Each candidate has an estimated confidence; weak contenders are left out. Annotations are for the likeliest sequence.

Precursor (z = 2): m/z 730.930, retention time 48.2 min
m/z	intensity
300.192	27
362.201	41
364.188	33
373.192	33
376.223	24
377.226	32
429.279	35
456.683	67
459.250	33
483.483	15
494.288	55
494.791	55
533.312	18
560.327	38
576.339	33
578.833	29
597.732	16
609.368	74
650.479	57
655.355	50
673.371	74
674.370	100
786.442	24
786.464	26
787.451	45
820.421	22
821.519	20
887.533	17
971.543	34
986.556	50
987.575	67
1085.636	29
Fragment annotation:
429.28 → y4
673.37 → y6
1085.64 → y10
376.22 → b3
576.34 → b5
609.37 → y6-CH4SO
821.52 → y8-CH4SO
300.19 → VTV internal
364.19 → YVT internal
373.19 → PM[+15.9949]K internal
Ranked matches:
1) VLYVTVIPM[+15.9949]KPGK, 99%
Matched intensity: 30%
Backbone bonds with an ion: 4 of 12
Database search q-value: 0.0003
Precursor neutral mass: 1459.845 Da
Stretches of unproven order: V1-Y3, V4-T5, V6-I7, P8-M9, K10-K13

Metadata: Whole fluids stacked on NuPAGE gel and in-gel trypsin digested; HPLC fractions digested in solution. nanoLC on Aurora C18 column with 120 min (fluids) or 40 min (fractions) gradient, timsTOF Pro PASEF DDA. Proteins were cut into peptides with trypsin. Instrument used: timsTOF Pro.